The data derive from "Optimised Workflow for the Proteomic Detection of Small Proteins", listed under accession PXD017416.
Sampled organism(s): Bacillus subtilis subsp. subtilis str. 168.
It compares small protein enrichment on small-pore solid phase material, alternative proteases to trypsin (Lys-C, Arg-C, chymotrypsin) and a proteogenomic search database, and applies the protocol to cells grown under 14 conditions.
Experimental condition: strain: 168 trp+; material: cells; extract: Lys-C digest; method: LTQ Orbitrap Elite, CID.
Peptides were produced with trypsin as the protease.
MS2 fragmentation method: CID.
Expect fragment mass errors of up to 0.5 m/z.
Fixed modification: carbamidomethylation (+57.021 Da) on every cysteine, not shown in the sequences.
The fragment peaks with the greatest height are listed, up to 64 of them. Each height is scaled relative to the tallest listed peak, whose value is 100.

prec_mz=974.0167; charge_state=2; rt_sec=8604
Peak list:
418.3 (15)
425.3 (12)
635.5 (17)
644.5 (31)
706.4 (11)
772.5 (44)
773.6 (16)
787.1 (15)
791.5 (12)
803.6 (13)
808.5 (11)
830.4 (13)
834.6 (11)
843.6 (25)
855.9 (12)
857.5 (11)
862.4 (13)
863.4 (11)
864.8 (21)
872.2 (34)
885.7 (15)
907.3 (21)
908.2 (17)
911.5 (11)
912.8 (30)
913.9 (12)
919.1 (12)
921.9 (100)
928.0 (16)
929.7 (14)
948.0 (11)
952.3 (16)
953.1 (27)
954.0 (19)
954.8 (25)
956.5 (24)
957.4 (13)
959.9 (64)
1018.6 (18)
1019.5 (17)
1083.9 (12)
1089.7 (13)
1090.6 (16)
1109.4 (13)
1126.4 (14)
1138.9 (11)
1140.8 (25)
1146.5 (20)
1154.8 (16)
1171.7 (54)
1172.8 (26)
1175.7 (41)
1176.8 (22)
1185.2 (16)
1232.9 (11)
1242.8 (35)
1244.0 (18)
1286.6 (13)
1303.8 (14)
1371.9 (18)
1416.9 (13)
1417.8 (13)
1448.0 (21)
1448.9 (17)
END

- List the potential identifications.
  LLDYAEAGDNIGALLRGVS
Conf.: 0.99

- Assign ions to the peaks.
  y4 418.3, y6 644.5, y8 772.5, y9 885.7, y12 1171.7, y13 1242.8, y14 1371.9, y16++ 803.6, b11 1175.7, b13 1303.8, b14 1416.9, b17++ 872.2, b18++ 921.9, y8 M+1 773.6, y12 M+1 1172.8, b11 M+1 1176.8, y13 M+1 1244.0, b14 M+1 1417.8

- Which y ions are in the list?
  y4, y6, y8, y9, y12, y13, y14 and y16.

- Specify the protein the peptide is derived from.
  Elongation factor Tu (tuf, P33166), residues 267 to 285.

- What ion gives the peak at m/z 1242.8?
  The annotation at m/z 1242.8 is y13, which stands for the last 13 residues (AGDNIGALLRGVS), charge 1+.

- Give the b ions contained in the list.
  b11, b13, b14, b17 and b18.